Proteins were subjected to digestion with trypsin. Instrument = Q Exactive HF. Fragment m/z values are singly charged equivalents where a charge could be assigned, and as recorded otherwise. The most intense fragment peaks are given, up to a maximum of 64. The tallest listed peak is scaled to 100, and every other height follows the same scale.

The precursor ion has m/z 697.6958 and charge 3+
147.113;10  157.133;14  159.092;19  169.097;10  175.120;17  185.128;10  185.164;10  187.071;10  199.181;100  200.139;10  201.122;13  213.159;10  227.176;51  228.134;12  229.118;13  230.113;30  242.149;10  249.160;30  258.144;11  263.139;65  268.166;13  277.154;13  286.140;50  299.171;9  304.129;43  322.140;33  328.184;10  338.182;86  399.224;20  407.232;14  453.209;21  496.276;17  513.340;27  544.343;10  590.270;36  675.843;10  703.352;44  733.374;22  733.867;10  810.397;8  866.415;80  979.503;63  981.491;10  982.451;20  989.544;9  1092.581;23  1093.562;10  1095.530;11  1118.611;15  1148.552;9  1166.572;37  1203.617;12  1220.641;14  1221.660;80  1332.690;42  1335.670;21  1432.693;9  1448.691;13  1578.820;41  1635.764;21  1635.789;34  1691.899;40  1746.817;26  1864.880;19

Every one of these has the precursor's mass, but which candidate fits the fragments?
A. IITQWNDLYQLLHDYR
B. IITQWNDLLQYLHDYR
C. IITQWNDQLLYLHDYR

C. Matched b and y fragment ions: 10 for A, 11 for B and 13 for C.

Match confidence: 0.99
Peak assignments: 175.12 is y1+ +R; 338.18 is y2+ +Y; 453.21 is y3+ +D; 590.27 is y4+ +H; 703.35 is y5+ +L; 866.42 is y6+ +Y; 979.50 is y7+ +L; 1092.58 is y8+ +L; 1220.64 is y9+ +Q; 1335.67 is y10+ +D; 1635.79 is y12+ +WN; 1864.88 is y14+ +TQ; 227.18 is b2+ +II; 1203.62 is y9-NH3+; 1432.69 is y11-NH3+; 1746.82 is y13-NH3+; 199.18 is a2+; 230.11 is internal TQ; 242.15 is internal QL; 249.16 is internal LY-CO; 277.15 is internal LY; 159.09 is imm W